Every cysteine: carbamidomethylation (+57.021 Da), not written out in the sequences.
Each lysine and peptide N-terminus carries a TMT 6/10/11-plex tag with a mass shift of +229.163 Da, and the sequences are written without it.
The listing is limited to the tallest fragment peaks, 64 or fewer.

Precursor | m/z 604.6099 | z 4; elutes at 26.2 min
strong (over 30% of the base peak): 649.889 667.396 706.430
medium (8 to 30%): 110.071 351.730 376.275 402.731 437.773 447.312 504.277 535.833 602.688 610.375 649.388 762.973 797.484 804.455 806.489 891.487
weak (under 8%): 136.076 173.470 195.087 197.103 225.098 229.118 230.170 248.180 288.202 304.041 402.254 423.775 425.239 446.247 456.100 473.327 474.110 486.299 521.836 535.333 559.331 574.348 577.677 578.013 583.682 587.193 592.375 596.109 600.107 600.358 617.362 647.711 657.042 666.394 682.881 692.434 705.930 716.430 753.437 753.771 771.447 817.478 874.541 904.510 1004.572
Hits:
1. KDTAPVIDLLSHGYAK - 0.99
Mods: only the fixed ones | Elemental formula: C102[13C]12H186N23[15N]3O30 | Theoretical neutral mass: 2414.4142 Da | Bonds covered: 14 of 15 | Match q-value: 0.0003 | Taxon: Chaetomium thermophilum | Precursor neutral mass: 2414.410 Da | Order taken from the database: K1-D2
Explained peaks: 110.071 = H immonium, 136.076 = Y immonium, 195.087 = HG internal, 197.103 = SH-CO internal, 225.098 = SH internal, 229.118 = ID internal, 230.170 = intact tag, 351.730 = b2 2+, 376.275 = y1, 402.254 = b3 2+, 402.731 = y5 2+, 425.239 = PVID internal, 437.773 = b4 2+, 446.247 = y6 2+, 447.312 = y2, 486.299 = b5 2+, 535.833 = b6 2+, 559.331 = y8 2+, 583.682 = b12 3+, 592.375 = b7 2+, 600.107 = p-H2O 4+, 600.358 = p-NH3 4+, 602.688 = b13 3+, 610.375 = y3, 649.388 = y4-H2O, 649.889 = b8 2+, 657.042 = b14 3+, 667.396 = y4, 706.430 = b9 2+, 762.973 = b10 2+, 771.447 = y12 2+, 797.484 = b11-H2O 2+, 804.455 = y5, 806.489 = b11 2+, 874.541 = b4, 891.487 = y6, 1004.572 = y7

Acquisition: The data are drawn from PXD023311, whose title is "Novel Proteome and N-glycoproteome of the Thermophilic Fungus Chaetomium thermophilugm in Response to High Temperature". The sample was sourced from Thermochaetoides thermophila. The proteins were cleaved with trypsin. Instrument: Q Exactive Plus, HCD.